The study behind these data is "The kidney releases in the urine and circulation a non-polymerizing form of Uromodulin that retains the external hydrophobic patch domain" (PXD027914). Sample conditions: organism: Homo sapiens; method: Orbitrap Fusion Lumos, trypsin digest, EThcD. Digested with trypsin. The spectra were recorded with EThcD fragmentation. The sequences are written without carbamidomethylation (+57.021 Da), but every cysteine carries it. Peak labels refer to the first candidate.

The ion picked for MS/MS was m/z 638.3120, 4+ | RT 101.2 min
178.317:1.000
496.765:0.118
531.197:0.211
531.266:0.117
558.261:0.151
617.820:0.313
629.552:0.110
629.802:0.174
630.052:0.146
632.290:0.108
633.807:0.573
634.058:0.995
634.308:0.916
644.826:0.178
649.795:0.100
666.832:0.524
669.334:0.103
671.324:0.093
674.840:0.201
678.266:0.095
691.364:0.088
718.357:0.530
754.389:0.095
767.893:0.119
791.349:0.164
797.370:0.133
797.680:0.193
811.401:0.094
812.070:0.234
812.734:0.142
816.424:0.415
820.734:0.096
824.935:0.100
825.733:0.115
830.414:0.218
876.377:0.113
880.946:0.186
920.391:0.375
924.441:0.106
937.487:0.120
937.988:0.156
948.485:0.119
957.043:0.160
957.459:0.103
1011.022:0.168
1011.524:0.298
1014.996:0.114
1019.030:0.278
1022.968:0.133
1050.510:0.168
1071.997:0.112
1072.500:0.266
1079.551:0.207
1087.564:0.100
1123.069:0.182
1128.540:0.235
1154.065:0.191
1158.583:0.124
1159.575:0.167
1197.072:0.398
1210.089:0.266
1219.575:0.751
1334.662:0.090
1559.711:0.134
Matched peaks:
617.820: y10++
674.840: y11++
718.357: y12++
767.893: y13++
1019.030: y17++
1087.564: y18++
754.389: y19+++
496.765: z8++
666.832: z11++
816.424: z14++
880.946: z15++
937.487: z16++
1011.022: z17++
1079.551: z18++
1123.069: z19++
558.261: b9++
531.197: c4+
678.266: c5+
791.349: c6+
920.391: c7+
1219.575: c10+
1559.711: c13+
1071.997: c18++
1128.540: c19++
1197.072: c20++
649.795: b11-H2O++
633.807: precursor-H2O++++
634.058: precursor-NH3++++
634.308: precursor-NH3++++ isotope
937.988: z16++ isotope
1011.524: z17++ isotope
1072.500: c18++ isotope
Best candidate: ECSHFIELVSNPEQMPQVLHR
Probability: 99%
PTMs: only the fixed ones | Calculated mass: 2549.2155 Da | Mass error: +1.3 ppm | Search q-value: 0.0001 | Neutral mass: 2549.219 Da